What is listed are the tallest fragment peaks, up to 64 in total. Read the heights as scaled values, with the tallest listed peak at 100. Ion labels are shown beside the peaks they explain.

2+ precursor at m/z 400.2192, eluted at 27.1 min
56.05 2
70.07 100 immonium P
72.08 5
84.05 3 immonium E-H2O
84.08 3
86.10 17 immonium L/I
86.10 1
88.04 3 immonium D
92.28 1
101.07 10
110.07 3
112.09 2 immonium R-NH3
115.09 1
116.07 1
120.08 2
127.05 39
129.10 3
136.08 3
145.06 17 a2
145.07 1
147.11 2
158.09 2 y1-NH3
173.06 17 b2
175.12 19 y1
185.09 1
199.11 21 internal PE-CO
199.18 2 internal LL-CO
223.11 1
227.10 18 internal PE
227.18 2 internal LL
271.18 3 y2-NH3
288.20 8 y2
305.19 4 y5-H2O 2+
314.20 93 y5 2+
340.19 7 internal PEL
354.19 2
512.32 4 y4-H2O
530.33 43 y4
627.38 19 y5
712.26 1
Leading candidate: GDPELLR
ID confidence: 90%
PTMs: none
Molecular formula: C34H58N10O12
Calculated mass: 798.4236 Da
Precursor mass error: +0.3 ppm
Intensity explained: 83%
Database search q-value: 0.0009
Protein: Tafazzin family protein (FUG_LOCUS541843, A0A2H3HE20)
Position in protein: 294-300
Precursor neutral mass: 798.424 Da

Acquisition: Sampled organism(s): Fusarium graminearum. Stress granule-enriched fraction separated by SDS-PAGE; bands excised and trypsin digested; EASY-nLC-1000 with PepMap C18, 90 min gradient; Q Exactive, positive mode, data-dependent top-10 HCD. Protease: trypsin. MS used: Q Exactive.